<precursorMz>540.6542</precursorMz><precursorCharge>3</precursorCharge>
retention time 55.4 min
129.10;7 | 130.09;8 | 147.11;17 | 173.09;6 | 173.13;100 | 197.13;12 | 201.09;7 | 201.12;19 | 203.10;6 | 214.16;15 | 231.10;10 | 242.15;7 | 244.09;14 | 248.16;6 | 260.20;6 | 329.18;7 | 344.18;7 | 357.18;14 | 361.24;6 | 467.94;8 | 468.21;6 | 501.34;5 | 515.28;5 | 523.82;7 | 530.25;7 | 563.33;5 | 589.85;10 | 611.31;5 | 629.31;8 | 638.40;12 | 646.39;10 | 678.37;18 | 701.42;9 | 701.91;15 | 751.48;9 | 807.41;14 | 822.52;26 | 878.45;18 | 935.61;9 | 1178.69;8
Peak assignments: 173.13 -> a2; 822.52 -> y7; 201.12 -> b2; 147.11 -> y1; 701.91 -> y12-NH3²⁺; 214.16 -> int LQ-CO; 244.09 -> int DQ; 357.18 -> int QID; 638.40 -> y5; 589.85 -> y10²⁺; 646.39 -> y11²⁺; 701.42 -> y12-H2O²⁺; 751.48 -> y6; 935.61 -> y8; 130.09 -> y1-NH3; 1178.69 -> y10; 242.15 -> int LQ; 329.18 -> b3; 129.10 -> y1-H2O; 523.82 -> y9-NH3²⁺; 260.20 -> y2; 501.34 -> y4
Plausible peptides:
#1 SLQIDQIALHQLIK (prob. 0.99)
Modified residues: none | Molecular formula: C73H126N20O21 | Theoretical neutral mass: 1618.9406 Da | Precursor error: +0.1 ppm | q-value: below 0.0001 | From protein: Nucleoid-associated protein plu2870 (plu2870, P60054) | Location: 2-15 | Neutral mass: 1618.941 Da
Further peaks fit a co-eluting peptide: TELVDAIAESTELTK, 3+, precursor 540.62. Ions: 231.10 -> b2; 248.16 -> y2; 344.18 -> b3; 361.24 -> y3; 629.31 -> b6; 678.37 -> y6; 807.41 -> y7; 878.45 -> y8

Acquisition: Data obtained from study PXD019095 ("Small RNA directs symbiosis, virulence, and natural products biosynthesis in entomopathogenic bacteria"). Sample source (organism): Photorhabdus laumondii. Digestion: trypsin. Acquisition was done on Q Exactive.